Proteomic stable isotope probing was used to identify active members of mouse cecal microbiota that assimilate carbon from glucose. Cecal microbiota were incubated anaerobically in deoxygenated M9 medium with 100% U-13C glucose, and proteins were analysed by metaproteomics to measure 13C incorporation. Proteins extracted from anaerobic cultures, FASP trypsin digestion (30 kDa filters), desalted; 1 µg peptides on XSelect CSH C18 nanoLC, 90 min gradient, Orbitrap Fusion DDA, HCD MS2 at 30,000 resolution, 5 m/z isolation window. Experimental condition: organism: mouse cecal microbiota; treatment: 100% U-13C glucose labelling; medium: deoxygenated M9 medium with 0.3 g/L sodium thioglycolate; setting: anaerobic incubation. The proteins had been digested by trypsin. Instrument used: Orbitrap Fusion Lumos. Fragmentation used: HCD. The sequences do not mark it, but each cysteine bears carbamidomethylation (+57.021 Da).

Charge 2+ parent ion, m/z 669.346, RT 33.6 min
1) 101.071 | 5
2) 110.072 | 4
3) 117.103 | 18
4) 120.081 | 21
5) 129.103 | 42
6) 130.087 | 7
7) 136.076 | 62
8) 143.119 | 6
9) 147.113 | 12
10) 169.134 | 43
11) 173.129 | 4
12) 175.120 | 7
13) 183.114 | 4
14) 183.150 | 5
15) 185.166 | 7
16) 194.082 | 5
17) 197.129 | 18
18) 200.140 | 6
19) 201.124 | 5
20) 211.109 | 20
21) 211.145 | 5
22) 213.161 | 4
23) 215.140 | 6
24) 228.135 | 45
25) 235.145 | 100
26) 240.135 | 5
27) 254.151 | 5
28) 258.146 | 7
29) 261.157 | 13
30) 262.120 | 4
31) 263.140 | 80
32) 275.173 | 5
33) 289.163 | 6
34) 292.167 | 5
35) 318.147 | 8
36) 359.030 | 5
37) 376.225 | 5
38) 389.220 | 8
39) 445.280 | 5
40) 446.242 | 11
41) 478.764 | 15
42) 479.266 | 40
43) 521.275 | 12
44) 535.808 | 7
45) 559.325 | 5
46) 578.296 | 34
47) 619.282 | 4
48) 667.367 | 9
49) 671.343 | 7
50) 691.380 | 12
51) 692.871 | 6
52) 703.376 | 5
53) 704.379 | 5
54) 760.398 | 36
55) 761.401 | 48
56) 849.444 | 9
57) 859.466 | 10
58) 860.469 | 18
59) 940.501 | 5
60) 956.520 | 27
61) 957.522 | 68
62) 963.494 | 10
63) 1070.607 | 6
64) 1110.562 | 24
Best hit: VQFNSALGPYKGG
Reliability: 50%
Other candidates: VQFNSAIGPYKGG (confidence 50%)
Peak assignments under the best match:
136.076	immonium Y
228.135	b2
760.398	b7
578.296	y6
1110.562	y11
120.081	immonium F
211.109	b2-NH3
261.157	y3
691.380	y7
521.275	y5
446.242	GPYK internal
963.494	y10
849.444	y9
389.220	PYK internal
318.147	GPY internal
200.140	a2
101.071	immonium Q